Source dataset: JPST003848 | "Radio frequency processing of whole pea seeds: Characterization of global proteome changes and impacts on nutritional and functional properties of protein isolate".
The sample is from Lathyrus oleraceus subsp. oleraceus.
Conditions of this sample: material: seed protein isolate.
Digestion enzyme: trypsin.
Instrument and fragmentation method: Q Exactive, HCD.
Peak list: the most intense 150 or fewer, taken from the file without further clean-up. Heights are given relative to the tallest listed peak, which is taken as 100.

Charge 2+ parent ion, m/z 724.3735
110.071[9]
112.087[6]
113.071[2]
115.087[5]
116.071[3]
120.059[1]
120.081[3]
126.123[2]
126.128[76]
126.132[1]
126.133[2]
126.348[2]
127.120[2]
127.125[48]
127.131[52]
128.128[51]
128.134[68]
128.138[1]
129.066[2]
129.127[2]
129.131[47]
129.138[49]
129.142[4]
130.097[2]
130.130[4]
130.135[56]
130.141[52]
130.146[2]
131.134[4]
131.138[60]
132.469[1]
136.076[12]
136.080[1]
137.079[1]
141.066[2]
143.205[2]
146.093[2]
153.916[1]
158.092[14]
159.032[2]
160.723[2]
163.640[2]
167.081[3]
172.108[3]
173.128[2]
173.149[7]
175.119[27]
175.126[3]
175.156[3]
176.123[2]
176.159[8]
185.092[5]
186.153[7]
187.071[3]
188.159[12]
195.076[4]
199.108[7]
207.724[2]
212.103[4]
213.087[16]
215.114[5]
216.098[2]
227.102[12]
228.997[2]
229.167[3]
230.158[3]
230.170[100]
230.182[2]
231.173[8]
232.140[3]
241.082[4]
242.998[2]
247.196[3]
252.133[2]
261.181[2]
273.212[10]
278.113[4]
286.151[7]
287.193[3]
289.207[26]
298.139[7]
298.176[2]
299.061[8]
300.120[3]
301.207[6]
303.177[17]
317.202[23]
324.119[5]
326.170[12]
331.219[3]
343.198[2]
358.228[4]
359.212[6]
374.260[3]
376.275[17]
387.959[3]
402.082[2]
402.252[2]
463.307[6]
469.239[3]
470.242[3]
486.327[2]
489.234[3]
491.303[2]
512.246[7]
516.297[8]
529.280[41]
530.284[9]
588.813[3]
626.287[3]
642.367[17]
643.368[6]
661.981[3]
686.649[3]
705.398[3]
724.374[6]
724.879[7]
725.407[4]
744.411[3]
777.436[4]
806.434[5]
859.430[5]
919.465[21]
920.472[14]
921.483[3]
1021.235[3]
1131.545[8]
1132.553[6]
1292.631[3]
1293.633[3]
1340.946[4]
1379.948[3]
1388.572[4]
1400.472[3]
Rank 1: (tmt)-SPDIYNPEAGR
Estimated probability: 99%
Modified residues: a TMT 6/10/11-plex tag on the N-terminus; Formula: C60[13C]4H99N16[15N]O21; Backbone bonds with an ion: 7 of 10; Neutral mass: 1446.732 Da; Termini: one end was not made by the enzyme; Stretches of unproven order: P2-D3, Y5-N6, P7-E8
Matched peaks: intact tag = 230.170; reporter = 126.128; reporter = 128.134; reporter = 131.138; reporter = 130.135; reporter = 127.131; reporter = 130.141; reporter = 128.128; reporter = 129.138; reporter = 127.125; reporter = 129.131; b3+ = 529.280; y1+ = 175.119; a1+ = 289.207; b1+ = 317.202; b6+ = 919.465; b4+ = 642.367; y3+ = 303.177; b6+ 13C = 920.472; y1-NH3+ = 158.092; internal PDI = 326.170; imm(Y) = 136.076; b3+ 13C = 530.284; intact tag 13C = 231.173; y10+ = 1131.545; y5-NH3+ = 512.246; prec++ 13C = 724.879; internal PEA = 298.139; y3-NH3+ = 286.151; prec++ = 724.374; imm(R-NH3) = 112.087; y10+ 13C = 1132.553; b4+ 13C = 643.368; y2-NH3+ = 215.114; reporter = 130.130; reporter = 129.142; reporter = 131.134; y2+ = 232.140; y6-NH3+ = 626.287; b6+ 13C2 = 921.483; internal PDIY = 489.234; y1+ 13C = 176.123; reporter = 127.120; reporter = 126.123; reporter = 130.146; reporter = 129.127; reporter = 126.133; imm(Y) 13C = 137.079; reporter = 128.138; reporter = 126.132